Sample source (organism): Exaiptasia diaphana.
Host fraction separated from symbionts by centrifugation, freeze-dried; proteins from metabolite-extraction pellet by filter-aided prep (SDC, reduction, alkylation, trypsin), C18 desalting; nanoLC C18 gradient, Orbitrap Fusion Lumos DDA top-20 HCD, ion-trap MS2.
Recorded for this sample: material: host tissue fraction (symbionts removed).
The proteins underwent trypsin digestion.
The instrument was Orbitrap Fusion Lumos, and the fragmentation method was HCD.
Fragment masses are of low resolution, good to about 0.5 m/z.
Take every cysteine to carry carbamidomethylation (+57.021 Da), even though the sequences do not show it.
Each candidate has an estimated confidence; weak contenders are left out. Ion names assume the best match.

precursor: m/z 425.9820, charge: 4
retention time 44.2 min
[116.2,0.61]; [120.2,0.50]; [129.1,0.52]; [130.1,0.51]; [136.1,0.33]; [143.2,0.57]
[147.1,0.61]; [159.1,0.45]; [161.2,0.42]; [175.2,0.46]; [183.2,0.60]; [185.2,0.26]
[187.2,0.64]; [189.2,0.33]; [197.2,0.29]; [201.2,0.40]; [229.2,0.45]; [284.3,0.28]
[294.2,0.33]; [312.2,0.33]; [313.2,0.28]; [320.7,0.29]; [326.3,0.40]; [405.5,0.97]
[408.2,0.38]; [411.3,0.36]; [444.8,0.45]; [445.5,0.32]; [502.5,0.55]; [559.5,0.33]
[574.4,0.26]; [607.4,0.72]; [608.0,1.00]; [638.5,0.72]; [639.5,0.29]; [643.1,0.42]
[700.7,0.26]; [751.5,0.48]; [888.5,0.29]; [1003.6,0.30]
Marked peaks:
175.2: y1+
411.3: y3+
638.5: y5+
751.5: y6+
888.5: y7+
444.8: y7++
1003.6: y8+
502.5: y8++
607.4: y10++
405.5: y10+++
643.1: y11++
700.7: y12++
189.2: b2+
161.2: a2+
284.3: b3-H2O+ or b6-H2O++
639.5: y5+ M+1
Sequence: STLDAPLDHINLHVR, confident
Mods: none | Theoretical neutral mass: 1699.9006 Da | Precursor error: -1.0 ppm | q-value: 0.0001 | Protein: P-type domain-containing protein (A0A913X9G8) | Residues: 751-765 | Taxon: Exaiptasia diaphana | Observed mass: 1699.899 Da | Residues whose order the peaks leave open: S1-T2, P6-L7, N11-L12, H13-V14